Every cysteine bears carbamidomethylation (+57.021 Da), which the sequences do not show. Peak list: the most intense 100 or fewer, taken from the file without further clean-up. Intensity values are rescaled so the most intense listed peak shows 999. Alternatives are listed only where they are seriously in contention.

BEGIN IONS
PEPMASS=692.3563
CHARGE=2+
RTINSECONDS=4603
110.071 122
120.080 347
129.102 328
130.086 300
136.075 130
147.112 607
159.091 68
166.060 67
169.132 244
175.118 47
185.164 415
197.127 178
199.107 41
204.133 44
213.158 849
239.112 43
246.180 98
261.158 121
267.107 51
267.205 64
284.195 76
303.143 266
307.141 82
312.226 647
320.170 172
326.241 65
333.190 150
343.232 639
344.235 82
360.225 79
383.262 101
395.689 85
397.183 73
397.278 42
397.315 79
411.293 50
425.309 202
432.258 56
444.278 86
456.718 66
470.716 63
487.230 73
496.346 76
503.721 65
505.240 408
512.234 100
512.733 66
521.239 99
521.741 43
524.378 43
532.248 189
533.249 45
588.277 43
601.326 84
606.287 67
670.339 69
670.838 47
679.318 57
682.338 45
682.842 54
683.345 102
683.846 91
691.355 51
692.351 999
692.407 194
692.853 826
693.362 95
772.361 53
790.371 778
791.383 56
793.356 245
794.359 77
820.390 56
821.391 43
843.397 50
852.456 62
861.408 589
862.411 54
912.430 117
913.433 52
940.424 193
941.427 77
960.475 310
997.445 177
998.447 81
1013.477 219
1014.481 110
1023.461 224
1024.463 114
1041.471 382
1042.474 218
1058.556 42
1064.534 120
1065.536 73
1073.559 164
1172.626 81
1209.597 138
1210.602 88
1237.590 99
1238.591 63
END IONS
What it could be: {"YRPDFNFTPVK": 0.99}
Chemical formula: C66H94N16O17; Calculated monoisotopic mass: 1382.6983 Da; Explained intensity: 51%; Backbone bonds with an ion: 8 of 10; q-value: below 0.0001; Measured neutral mass: 1382.698 Da
Fragment annotation: 120.080 is immonium F | 129.102 is y1-H2O+ | 130.086 is y1-NH3+ | 136.075 is immonium Y | 147.112 is y1+ | 246.180 is y2+ | 303.143 is b2-NH3+ | 320.170 is b2+ | 343.232 is y3+ | 344.235 is y3+ isotope | 397.183 is b6++ | 444.278 is y4+ | 470.716 is b7++ | 512.234 is b8-H2O++ | 512.733 is b8-H2O++ isotope | 521.239 is b8++ | 521.741 is b8++ isotope | 532.248 is b4+ | 533.249 is b4+ isotope | 679.318 is b5+ | 683.345 is prec-H2O++ | 683.846 is prec-H2O++ isotope | 692.351 is prec++ | 692.853 is prec++ isotope | 793.356 is b6+ | 794.359 is b6+ isotope | 852.456 is y7+ | 912.430 is a7+ | 913.433 is a7+ isotope | 940.424 is b7+ | 941.427 is b7+ isotope | 1013.477 is a8+ | 1014.481 is a8+ isotope | 1023.461 is b8-H2O+ | 1024.463 is b8-H2O+ isotope | 1041.471 is b8+ | 1042.474 is b8+ isotope | 1064.534 is y9+ | 1065.536 is y9+ isotope | 1209.597 is a10+ | 1210.602 is a10+ isotope | 1237.590 is b10+ | 1238.591 is b10+ isotope
Probably mixed in: LVVLVAPSTPTCK/2 at m/z 692.90, with 213.158 is b2+ | 307.141 is y2+ | 312.226 is b3+ | 425.309 is b4+ | 505.240 is y4+ | 524.378 is b5+ | 606.287 is y5+ | 790.371 is y7+ | 861.408 is y8+ | 960.475 is y9+ | 1073.559 is y10+ | 1172.626 is y11+

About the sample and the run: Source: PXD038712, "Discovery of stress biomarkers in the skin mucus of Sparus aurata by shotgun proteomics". In terms of species, the sample is from Sparus aurata. The sample: material: skin mucus; treatment: hypoxia. Proteolytic enzyme: trypsin. Run on Q Exactive.